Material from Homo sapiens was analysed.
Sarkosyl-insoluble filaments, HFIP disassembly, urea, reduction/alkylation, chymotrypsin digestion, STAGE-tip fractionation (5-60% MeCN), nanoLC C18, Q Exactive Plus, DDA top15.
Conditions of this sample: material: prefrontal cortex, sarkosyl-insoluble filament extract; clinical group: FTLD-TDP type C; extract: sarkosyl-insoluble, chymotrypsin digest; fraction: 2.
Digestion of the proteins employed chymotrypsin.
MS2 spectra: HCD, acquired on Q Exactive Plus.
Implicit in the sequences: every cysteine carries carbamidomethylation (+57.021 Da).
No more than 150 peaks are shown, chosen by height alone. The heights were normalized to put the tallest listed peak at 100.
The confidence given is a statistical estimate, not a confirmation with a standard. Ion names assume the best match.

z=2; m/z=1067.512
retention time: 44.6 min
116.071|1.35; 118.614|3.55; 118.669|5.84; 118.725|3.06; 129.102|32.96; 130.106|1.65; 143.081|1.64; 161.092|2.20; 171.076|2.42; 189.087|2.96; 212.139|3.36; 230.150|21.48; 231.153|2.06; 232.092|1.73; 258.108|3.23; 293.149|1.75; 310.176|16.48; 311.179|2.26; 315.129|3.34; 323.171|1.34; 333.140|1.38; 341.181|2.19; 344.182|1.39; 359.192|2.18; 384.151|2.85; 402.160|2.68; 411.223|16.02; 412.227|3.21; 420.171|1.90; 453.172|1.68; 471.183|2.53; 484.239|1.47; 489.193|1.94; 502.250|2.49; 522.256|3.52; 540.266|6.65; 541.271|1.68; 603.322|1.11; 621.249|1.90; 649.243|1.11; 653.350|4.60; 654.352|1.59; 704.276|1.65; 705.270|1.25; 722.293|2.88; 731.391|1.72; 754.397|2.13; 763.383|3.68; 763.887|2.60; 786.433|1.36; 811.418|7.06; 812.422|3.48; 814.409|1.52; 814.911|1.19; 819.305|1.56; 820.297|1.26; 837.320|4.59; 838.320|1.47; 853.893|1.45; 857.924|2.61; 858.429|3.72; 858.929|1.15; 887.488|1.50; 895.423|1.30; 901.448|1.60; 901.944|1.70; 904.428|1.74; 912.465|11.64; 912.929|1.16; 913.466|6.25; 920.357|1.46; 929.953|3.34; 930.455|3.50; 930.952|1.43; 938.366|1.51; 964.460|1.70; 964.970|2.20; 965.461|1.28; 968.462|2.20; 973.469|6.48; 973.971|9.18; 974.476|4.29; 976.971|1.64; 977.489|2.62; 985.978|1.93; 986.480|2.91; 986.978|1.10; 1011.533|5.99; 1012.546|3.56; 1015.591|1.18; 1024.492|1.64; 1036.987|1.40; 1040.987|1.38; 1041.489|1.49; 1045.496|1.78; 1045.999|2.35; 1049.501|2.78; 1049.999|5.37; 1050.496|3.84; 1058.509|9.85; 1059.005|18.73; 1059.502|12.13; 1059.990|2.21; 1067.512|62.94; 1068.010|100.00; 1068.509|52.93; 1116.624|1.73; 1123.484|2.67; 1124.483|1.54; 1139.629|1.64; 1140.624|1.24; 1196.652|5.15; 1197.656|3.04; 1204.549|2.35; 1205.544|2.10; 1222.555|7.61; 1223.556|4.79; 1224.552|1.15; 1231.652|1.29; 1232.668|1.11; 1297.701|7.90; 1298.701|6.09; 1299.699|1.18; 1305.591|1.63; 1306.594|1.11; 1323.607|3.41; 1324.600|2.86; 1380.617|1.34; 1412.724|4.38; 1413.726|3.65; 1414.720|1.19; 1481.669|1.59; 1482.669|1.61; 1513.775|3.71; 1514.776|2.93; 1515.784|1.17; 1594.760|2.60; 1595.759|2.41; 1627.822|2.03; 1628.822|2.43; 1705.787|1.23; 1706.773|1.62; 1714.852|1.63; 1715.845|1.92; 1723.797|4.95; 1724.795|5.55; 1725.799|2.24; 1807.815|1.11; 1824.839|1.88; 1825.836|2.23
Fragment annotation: a2 = 161.092 | b2-18 = 171.076 | b2 = 189.087 | internal TK-18 = 212.139 | internal TK = 230.150 | internal TK 13C = 231.153 | internal SGS = 232.092 | b3-18 = 258.108 | y2-17 = 293.149 | y2 = 310.176 | y2 13C = 311.179 | b4-18 = 315.129 | b4 = 333.140 | internal ETK-18 = 341.181 | internal TLE = 344.182 | internal ETK = 359.192 | b5-18 = 402.160 | y3 = 411.223 | y3 13C = 412.227 | b5 = 420.171 | b6-18 = 489.193 | y4-18 = 522.256 | y4 = 540.266 | y4 13C = 541.271 | b7 = 621.249 | y5 = 653.350 | y5 13C = 654.352 | b8-18 = 704.276 | b8-17 = 705.270 | b8 = 722.293 | y6 = 754.397 | y7 = 811.418 | y7 13C = 812.422 | y15^2 = 814.409 | y15^2 13C = 814.911 | b9-18 = 819.305 | b9-17 = 820.297 | b9 = 837.320 | b9 13C = 838.320 | b18-17^2 = 853.893 | y16^2 = 857.924 | y16^2 13C = 858.429 | y16^2 13C2 = 858.929 | y17^2 = 901.448 | y17^2 13C = 901.944 | y8 = 912.465 | b19^2 = 912.929 | y8 13C = 913.466 | b10-18 = 920.357 | y18^2 = 929.953 | y18^2 13C = 930.455 | y18^2 13C2 = 930.952 | b10 = 938.366 | y19-18^2 = 964.460 | y19-18^2 13C = 964.970 | b20-17^2 = 968.462 | y19^2 = 973.469 | y19^2 13C = 973.971 | y19^2 13C2 = 974.476 | b20^2 = 976.971 | y9 = 1011.533 | p-18^2 = 1058.509 | p-17^2 = 1059.005 | p-17^2 13C = 1059.502 | p^2 = 1067.512 | p^2 13C = 1068.010 | p^2 13C2 = 1068.509 | b12 = 1123.484 | b12 13C = 1124.483 | y10 = 1139.629 | y10 13C = 1140.624 | y11 = 1196.652 | y11 13C = 1197.656 | b13-18 = 1204.549 | b13-18 13C = 1205.544 | b13 = 1222.555 | b13 13C = 1223.556 | b13 13C2 = 1224.552 | y12 = 1297.701 | y12 13C = 1298.701 | y12 13C2 = 1299.699 | b14-18 = 1305.591 | b14-18 13C = 1306.594 | b14 = 1323.607 | b14 13C = 1324.600 | b15 = 1380.617 | y13 = 1412.724 | y13 13C = 1413.726 | y13 13C2 = 1414.720 | b16 = 1481.669 | b16 13C = 1482.669 | y14 = 1513.775 | y14 13C = 1514.776 | y14 13C2 = 1515.784 | b17 = 1594.760 | b17 13C = 1595.759 | y15 = 1627.822 | y15 13C = 1628.822 | b18-18 = 1705.787 | b18-17 = 1706.773 | y16 = 1714.852 | y16 13C = 1715.845 | b18 = 1723.797 | b18 13C = 1724.795 | b18 13C2 = 1725.799 | b19 = 1824.839 | b19 13C = 1825.836
Suggested sequence: STSGSSNTDTGKVTGTLETKY - 99%
Modified residues: none; Formula: C87H144N24O38; Theoretical neutral mass: 2133.0073 Da; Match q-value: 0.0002; Source protein: Non-selective voltage-gated ion channel VDAC2 (VDAC2, P45880); Location: 53-73; Taxon: Homo sapiens; Stretches of unproven order: S1-T2